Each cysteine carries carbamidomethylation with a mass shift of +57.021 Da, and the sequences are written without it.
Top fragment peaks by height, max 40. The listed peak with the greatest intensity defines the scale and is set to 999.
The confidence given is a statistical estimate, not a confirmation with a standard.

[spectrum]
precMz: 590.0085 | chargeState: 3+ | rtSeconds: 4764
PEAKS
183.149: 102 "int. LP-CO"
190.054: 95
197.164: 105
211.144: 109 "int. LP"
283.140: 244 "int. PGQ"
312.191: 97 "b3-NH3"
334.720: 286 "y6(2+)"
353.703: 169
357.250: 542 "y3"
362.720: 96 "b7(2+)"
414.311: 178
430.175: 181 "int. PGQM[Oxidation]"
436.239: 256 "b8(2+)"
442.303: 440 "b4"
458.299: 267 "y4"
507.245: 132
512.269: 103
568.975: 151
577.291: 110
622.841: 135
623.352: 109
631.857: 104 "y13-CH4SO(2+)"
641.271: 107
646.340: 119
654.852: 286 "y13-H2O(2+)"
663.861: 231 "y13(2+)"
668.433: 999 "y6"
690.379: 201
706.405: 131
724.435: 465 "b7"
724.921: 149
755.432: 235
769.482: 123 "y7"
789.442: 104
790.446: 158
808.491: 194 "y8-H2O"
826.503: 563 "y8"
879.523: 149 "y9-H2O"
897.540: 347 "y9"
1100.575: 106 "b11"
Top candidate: KISLPGQM[Oxidation]AGTPITPLK (0.99)
Modified residues: oxidation on M8
Error: +4.1 ppm
Bond coverage: 8 of 16
From protein: Golgi reassembly-stacking protein 2 (GORASP2, Q9H8Y8)
Position in protein: 212-228
Species: Homo sapiens
Measured neutral mass: 1767.004 Da
Residues the ladder does not order: K1-L4, P5-Q7, P12-I13, P15-K17

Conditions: Taxonomy: Homo sapiens. Sample details: run type: fraction series; material: cell lysate tryptic digest; method: 2D SCX-RP UHPLC-MS/MS, long gradients; fraction: SCX 500 mM salt step. The sample was digested using trypsin. Fragmentation | HCD.